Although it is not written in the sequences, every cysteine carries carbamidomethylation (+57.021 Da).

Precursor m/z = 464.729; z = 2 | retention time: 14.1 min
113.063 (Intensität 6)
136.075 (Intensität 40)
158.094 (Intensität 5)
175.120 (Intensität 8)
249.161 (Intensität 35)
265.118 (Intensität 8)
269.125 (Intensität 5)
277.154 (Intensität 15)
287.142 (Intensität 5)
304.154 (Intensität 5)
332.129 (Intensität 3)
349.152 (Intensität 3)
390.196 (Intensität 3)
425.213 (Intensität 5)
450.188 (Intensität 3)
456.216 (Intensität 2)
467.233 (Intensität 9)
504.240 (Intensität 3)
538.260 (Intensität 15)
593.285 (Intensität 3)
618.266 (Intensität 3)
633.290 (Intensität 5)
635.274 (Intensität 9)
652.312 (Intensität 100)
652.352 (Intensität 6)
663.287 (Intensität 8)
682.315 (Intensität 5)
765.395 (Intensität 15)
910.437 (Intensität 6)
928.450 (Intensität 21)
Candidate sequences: {"YINAYER": "99%"}
Molecular formula: C42H61N11O13
Calculated mass: 927.4450 Da
Explained intensity: 73%
Backbone bonds with an ion: 5 of 6
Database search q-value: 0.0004
Neutral mass: 927.443 Da
Peak annotations: {"136.08": "immonium Y", "158.09": "y1-17", "175.12": "y1", "249.16": "a2", "277.15": "b2", "287.14": "y2-17", "349.15": "internal NAY", "456.22": "precursor-17^2+", "467.23": "y3", "538.26": "y4", "635.27": "y5-17", "652.31": "y5", "765.40": "y6"}

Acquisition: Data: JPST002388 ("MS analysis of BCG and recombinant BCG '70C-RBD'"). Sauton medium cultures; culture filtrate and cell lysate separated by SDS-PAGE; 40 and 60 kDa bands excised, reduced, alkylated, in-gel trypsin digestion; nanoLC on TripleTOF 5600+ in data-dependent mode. Recorded for this sample: organism: Mycobacterium bovis BCG; medium: Sauton medium; extract: SDS-PAGE gel band, in-gel trypsin digest. The protein sample was treated with trypsin for digestion. The instrument used was TripleTOF 5600.